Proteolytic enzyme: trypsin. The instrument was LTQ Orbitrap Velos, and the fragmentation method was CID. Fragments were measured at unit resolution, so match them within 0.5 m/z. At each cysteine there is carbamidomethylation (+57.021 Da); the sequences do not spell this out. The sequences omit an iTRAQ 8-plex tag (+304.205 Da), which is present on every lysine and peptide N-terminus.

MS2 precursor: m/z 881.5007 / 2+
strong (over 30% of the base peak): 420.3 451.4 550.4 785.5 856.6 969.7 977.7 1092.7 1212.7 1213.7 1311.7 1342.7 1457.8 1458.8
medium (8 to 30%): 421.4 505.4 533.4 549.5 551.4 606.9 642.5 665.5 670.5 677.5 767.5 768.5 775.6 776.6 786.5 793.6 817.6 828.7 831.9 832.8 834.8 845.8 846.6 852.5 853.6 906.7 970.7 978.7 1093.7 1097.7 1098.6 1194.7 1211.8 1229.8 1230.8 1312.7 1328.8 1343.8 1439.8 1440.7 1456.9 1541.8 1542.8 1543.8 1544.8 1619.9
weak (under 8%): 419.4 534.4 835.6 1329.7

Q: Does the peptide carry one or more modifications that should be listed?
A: The answer is no.

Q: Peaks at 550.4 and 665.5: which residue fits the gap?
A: The interval measures 115.1 and matches aspartate (D), residue mass 115.0.

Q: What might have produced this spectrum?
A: DLHDAIQDVK
Certainty: almost certain

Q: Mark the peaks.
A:
mz,ion
420.3,b1
421.4,b1 13C
451.4,y1
505.4,a2
533.4,b2
534.4,b2 13C
549.5,b7²⁺
550.4,y2
551.4,y2 13C
642.5,a3
665.5,y3
670.5,b3
767.5,b4-H2O
775.6,y4-H2O
776.6,y4-NH3
785.5,b4
786.5,b4 13C
793.6,y4
856.6,b5
906.7,y5
969.7,b6
970.7,b6 13C
977.7,y6
978.7,y6 13C
1092.7,y7
1093.7,y7 13C
1097.7,b7
1098.6,b7 13C
1194.7,b8-H2O
1212.7,b8
1213.7,b8 13C
1229.8,y8
1230.8,y8 13C
1311.7,b9
1312.7,b9 13C
1342.7,y9
1343.8,y9 13C

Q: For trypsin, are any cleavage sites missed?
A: It has none.